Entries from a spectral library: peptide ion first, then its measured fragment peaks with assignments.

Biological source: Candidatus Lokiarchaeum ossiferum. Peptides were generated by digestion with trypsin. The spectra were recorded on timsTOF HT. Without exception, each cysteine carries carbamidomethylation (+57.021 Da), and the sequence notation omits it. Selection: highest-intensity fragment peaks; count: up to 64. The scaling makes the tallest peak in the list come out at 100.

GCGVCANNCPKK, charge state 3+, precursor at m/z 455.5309
193.056|10 282.088|7 283.076|7 315.657|7 317.121|10 346.118|7 [int(CAN)] 349.669|6 361.641|7
369.707|8 372.261|28 [y3] 374.150|7 [b4] 394.842|7 409.221|5 411.601|9 419.199|12 425.183|7
425.840|6 434.529|7 436.542|7 436.861|5 443.585|9 443.853|9 443.862|16 444.250|6
449.863|6 [prec-NH3^3+] 459.276|6 465.202|6 473.691|9 479.214|5 481.670|5 487.224|7 487.713|28 [y8-NH3^2+]
488.221|8 496.212|8 496.224|75 [y8^2+] 506.192|5 512.249|5 523.280|6 529.806|6 532.279|9
532.290|7 [y4] 539.247|6 539.734|6 545.764|8 [y9^2+] 545.777|5 565.761|18 [y10-NH3^2+] 574.269|100 [y10^2+] 574.289|9
603.175|5 610.235|6 612.292|6 646.332|19 [y5] 660.290|6 728.324|6 743.357|6 [y6-NH3] 759.257|8
760.378|35 [y6] 761.369|7 813.242|9 814.402|6 831.413|30 [y7] 831.430|7 991.442|17 [y8] 991.463|13
Certainty: very high, 99%